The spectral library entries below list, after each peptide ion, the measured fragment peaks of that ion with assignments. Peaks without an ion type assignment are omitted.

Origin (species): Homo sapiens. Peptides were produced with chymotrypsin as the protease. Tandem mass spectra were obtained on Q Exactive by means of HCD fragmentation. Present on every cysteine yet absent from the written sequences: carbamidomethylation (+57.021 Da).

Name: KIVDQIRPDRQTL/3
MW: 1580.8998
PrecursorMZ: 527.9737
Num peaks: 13
132.102 3 y1
224.176 2 b2-H2O
225.159 3 b2-NH3
242.186 3 b2
499.792 2 y8 2+
517.309 6 y4
522.298 24 prec-NH3 3+
563.819 21 y9 2+
614.327 7 y5-H2O
670.867 100 y11 2+
718.900 2 y12-NH3 2+
727.409 78 y12 2+
729.389 5 y6
P(correct): 99%